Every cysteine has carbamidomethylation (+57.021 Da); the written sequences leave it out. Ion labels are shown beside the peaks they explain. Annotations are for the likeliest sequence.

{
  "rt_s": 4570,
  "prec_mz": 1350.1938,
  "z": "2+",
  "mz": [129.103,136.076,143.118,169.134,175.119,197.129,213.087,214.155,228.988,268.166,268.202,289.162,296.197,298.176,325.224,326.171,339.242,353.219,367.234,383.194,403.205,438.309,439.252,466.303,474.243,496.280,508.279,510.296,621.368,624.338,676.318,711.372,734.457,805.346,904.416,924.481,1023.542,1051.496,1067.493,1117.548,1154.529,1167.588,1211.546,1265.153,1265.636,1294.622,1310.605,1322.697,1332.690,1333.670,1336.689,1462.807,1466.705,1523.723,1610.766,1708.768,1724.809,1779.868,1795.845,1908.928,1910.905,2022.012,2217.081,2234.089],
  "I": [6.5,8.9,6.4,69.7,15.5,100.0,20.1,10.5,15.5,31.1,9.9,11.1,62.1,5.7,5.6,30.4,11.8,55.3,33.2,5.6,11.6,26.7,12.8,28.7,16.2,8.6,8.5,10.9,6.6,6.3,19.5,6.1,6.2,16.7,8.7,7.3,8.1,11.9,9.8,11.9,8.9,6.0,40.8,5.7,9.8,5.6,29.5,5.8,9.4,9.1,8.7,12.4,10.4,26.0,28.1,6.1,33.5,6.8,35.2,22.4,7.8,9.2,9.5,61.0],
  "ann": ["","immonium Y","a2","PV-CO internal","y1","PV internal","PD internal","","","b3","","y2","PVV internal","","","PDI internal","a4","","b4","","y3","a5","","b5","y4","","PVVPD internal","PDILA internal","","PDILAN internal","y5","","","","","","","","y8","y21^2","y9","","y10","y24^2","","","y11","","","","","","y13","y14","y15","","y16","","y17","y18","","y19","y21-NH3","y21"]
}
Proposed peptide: GIPVVPDILANSGGVVGSYVEW[+15.9949]ANNR, probability 90%
PTMs: oxidation on W22
Molecular formula: C120H187N33O38
Calculated mass: 2698.3715 Da
Matched intensity: 75%

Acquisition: The sample: organism: Metallosphaera javensis; material: whole cells; treatment: none (host monoculture). Proteolysis: trypsin. Acquisition: HCD on Orbitrap Exploris 480.